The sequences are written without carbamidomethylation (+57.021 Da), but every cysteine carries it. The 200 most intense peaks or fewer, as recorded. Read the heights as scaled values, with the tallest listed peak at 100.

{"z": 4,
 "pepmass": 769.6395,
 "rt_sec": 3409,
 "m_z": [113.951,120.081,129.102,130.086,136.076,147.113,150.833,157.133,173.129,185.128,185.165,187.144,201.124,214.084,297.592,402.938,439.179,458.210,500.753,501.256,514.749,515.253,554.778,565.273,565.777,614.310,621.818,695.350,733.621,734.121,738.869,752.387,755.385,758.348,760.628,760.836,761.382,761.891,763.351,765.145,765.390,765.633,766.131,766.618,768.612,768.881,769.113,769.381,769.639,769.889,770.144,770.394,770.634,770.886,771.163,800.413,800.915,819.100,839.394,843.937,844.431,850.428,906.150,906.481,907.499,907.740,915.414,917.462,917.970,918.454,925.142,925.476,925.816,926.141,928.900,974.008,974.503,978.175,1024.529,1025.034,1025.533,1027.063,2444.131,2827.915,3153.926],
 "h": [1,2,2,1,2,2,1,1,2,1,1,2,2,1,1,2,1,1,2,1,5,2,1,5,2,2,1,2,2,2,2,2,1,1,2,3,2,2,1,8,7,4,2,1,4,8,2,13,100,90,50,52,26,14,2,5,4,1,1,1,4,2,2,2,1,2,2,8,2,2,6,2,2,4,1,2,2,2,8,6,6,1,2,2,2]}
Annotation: y1 = 147.113, y13^2 = 800.413, y14^2 = 843.937, y15^2 = 917.462, y16^2 = 974.008, y17^2 = 1024.529, y23^3 = 925.142, y25^4 = 733.621, y26^4 = 755.385, b9 = 915.414, b9^2 = 458.210, b10^2 = 514.749, b11^2 = 565.273, b12^2 = 621.818, b13^2 = 695.350, b14^2 = 738.869, y1-H2O = 129.102, y1-NH3 = 130.086, b3-H2O = 214.084, precursor-H2O^4 = 765.145, precursor-NH3^4 = 765.390, precursor^4 = 769.639, imm(F) = 120.081, imm(Y) = 136.076, b10^2 isotope = 515.253, b11^2 isotope = 565.777, precursor^4 isotope = 769.889, precursor^4 2nd isotope = 770.144, precursor^4 3rd isotope = 770.394, y13^2 isotope = 800.915, y15^2 isotope = 917.970, y23^3 isotope = 925.476, y23^3 2nd isotope = 925.816, y16^2 isotope = 974.503, y17^2 isotope = 1025.034, y17^2 2nd isotope = 1025.533
Peptide call: GSSAGFDRHITIFSPEGRLYQVEYAFK (prob. 0.90)
Calculated mass: 3074.5250 Da
Precursor error: +1.3 ppm
Explained intensity: 74%
Bond coverage: 10 of 26
Source protein: Proteasome subunit alpha type-6 (PSMA6, P60900)
Location: 4-30
Neutral mass: 3074.529 Da

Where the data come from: Derived from Homo sapiens. For digestion, trypsin was used. Fragmentation technique: HCD.